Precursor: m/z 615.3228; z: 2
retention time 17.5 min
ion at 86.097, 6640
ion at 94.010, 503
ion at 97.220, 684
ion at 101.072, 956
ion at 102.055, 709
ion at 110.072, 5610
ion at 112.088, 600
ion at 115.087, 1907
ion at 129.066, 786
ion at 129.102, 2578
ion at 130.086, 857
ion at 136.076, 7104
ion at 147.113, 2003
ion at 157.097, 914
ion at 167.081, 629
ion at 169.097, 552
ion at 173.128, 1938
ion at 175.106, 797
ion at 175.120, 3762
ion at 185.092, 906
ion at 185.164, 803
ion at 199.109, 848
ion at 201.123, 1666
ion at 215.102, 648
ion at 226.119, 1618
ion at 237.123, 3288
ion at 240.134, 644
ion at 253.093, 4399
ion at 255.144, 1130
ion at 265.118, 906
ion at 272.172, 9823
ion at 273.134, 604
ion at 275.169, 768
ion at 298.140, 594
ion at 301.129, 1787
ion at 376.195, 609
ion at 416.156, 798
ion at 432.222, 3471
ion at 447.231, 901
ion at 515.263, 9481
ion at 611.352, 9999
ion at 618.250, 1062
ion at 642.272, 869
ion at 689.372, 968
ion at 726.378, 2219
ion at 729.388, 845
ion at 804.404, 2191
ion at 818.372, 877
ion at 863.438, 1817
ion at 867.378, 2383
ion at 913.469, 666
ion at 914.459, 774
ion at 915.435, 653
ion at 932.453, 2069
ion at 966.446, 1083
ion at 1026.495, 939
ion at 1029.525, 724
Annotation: 147.113: y1, 275.169: y2, 689.372: y6, 804.404: y7, 932.453: y8, 1029.525: y9, 515.263: y9^2, 201.123: b2, 129.102: y1-H2O, 130.086: y1-NH3, 914.459: y8-H2O, 915.435: y8-NH3, 173.128: a2, 642.272: int PQDTEA, 86.097: Imm-L/I, 101.072: Imm-Q, 102.055: Imm-E
Peptide: LSPQDTEALQK, firm, 99%
PTMs: none; Formula: C52H88N14O20; Explained intensity: 31%; Backbone bonds with an ion: 6 of 10; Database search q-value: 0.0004; Precursor neutral mass: 1228.631 Da; Order not fixed by the main ion series: L1-S2, T6-L9

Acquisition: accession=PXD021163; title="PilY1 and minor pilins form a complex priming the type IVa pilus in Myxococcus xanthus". The biological source of the sample is Myxococcus xanthus DK 1622. Experimental condition: strain: DK1622 derivative. Protein digestion was performed with trypsin. Source instrument: Q Exactive.